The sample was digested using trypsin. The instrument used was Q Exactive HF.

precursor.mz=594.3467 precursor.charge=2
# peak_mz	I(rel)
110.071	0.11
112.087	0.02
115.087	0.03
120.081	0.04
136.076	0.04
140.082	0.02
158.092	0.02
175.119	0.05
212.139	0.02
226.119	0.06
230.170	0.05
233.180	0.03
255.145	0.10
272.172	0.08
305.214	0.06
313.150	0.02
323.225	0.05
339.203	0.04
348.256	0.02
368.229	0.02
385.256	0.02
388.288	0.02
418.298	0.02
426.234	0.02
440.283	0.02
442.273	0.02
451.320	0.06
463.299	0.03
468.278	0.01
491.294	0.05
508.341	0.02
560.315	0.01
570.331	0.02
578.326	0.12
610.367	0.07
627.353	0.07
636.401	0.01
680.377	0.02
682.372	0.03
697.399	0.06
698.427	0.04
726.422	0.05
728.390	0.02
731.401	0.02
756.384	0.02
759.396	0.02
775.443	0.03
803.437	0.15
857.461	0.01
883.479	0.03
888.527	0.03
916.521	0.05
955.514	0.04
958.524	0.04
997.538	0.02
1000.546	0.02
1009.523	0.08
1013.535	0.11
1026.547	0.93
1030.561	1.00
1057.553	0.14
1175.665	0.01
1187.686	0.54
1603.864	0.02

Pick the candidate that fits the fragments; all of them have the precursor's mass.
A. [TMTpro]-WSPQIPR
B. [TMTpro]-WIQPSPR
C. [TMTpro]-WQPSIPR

Best fit: A
Totals of matched b and y ions: 9 for A, 5 for B and 7 for C.

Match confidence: confident, 99%
Peak identities:
| m/z | ion |
|---|---|
| 1187.686 | precursor |
| 803.437 | b4 |
| 578.326 | b2 |
| 255.145 | y2-NH3 |
| 272.172 | y2 |
| 610.367 | y5 |
| 697.399 | y6 |
| 305.214 | whole tag |
| 175.119 | y1 |
| 491.294 | b1 |
| 916.521 | b5 |
| 775.443 | a4 |
| 888.527 | a5 |
| 463.299 | a1 |
| 158.092 | y1-NH3 |
| 112.087 | imm R-NH3 |
| 680.377 | y6-NH3 |
| 368.229 | y3-NH3 |
| 385.256 | y3 |
| 560.315 | b2-H2O |